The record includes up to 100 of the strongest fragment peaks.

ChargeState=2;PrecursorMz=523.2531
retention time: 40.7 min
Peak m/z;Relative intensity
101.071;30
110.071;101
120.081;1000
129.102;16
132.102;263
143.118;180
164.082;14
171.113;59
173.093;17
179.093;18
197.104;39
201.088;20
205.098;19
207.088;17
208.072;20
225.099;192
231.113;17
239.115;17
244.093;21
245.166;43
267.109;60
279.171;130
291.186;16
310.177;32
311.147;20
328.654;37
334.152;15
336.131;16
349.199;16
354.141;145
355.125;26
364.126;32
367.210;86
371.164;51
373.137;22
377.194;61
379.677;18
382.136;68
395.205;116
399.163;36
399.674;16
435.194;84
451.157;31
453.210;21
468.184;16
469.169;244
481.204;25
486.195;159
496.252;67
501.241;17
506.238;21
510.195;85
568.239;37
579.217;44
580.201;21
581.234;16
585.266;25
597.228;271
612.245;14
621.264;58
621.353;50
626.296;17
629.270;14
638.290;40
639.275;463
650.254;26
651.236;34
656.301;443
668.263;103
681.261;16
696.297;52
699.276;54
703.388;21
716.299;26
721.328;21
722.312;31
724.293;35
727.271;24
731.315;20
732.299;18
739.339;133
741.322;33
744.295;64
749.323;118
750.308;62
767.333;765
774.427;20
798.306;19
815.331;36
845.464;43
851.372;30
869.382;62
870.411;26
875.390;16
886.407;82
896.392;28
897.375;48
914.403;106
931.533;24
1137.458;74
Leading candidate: AVSHEDQFL
Match confidence: firm
Molecular formula: C46H68N12O16
Monoisotopic mass: 1044.4876 Da
Bond coverage: 5 of 8
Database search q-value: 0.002
Protein's organism: Homo sapiens
Precursor neutral mass: 1044.492 Da
Assignments: 101.071 Q immonium, 110.071 H immonium, 120.081 F immonium, 132.102 y1, 143.118 a2, 171.113 b2, 197.104 internal SH-CO, 207.088 internal SH-H2O, 225.099 internal SH, 239.115 internal HE-CO, 244.093 internal DQ, 267.109 internal HE, 279.171 y2, 336.131 internal SHE-H2O, 354.141 internal SHE, 355.125 internal EDQ-H2O, 364.126 internal HED-H2O, 367.210 a4, 373.137 internal EDQ, 377.194 b4-H2O, 382.136 internal HED, 395.205 b4, 453.210 internal VSHE, 469.169 internal SHED, 506.238 b5-H2O, 510.195 internal HEDQ, 621.264 b6-H2O, 639.275 b6, 739.339 a7, 749.323 b7-H2O, 750.308 b7-NH3, 767.333 b7, 875.390 y7, 886.407 a8, 896.392 b8-H2O, 897.375 b8-NH3, 914.403 b8

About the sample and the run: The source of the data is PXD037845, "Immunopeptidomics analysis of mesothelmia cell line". The sample was sourced from Homo sapiens. Undigested sample; no protease applied. MS used: Orbitrap Fusion.